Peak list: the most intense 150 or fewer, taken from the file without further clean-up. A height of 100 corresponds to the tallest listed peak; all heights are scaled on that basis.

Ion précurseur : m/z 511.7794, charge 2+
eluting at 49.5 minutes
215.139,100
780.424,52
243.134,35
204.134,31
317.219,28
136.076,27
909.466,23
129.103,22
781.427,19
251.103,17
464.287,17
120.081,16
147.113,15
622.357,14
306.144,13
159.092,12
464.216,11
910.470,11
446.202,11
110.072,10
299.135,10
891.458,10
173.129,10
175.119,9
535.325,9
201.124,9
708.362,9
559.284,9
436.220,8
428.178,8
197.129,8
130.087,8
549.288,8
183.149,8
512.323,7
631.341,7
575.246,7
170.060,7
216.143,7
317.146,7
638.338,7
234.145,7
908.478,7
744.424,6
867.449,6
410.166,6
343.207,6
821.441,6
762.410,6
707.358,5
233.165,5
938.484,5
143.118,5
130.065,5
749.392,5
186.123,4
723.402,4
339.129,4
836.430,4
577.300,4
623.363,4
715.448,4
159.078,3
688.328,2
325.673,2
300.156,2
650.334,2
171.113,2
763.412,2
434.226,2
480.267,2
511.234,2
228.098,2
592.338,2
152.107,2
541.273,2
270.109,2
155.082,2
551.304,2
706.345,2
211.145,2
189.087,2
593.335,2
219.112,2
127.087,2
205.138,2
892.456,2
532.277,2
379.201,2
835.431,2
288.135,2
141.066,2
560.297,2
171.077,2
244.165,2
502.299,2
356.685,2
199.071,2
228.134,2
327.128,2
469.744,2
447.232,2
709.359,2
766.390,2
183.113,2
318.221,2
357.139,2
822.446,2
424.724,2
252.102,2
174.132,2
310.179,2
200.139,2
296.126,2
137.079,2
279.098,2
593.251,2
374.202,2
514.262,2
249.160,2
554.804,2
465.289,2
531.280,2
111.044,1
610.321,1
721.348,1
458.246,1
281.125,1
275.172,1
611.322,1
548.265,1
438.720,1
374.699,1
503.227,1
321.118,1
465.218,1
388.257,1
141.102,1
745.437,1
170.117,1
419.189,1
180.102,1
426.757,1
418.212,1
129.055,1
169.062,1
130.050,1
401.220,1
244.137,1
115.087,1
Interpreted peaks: y(1) +K (147.113), y(2) +G (204.134), y(3) +I (317.219), y(4) +F (464.287), y(5) +A (535.325), y(6) +S (622.357), y(7) +T (723.402), y(8) +G (780.424), y(9) +E (909.466), b(2) +LE (243.134), b(3) +G (300.156), b(7) (706.345), y(1)-H2O (129.103), y(1)-NH3 (130.087), y(2)-H2O (186.123), y(8)-H2O (762.410), y(9)-H2O (891.458), b(7)-H2O (688.328), a(2) (215.139), int GT-H2O (141.066), int IG-CO (143.118), int GT (159.078), int TS-H2O (171.077), int IG (171.113), int TS (189.087), int AF (219.112), int SAF-H2O (288.135), int SAF (306.144), int GTSA (317.146), F immonium (120.081), y(2)+i (205.138), a(2)+i (216.143), b(2)+i (244.137), y(3)+i (318.221), y(4)+i (465.289), y(6)+i (623.363), y(8)-H2O+i (763.412), y(8)+i (781.427), y(9)-H2O+i (892.456), y(9)+i (910.470)
Candidate: LEGTSAFIGK (firm, 99%)
Modifications: none
Chemical formula: C46H75N11O15
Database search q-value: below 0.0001
Protein match: Fructokinase-2 (LOC101261091, A0A3Q7IVX9)
Protein's organism: Solanum lycopersicum

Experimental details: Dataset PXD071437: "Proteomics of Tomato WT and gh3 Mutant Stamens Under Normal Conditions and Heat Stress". The analysed material came from Solanum lycopersicum. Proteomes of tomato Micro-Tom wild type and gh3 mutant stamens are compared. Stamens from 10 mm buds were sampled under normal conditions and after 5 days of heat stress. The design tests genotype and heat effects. Sample conditions: strain: Micro-Tom; material: stamens from 10 mm floral buds. enzyme=trypsin. The experiment used Q Exactive as its mass spectrometer.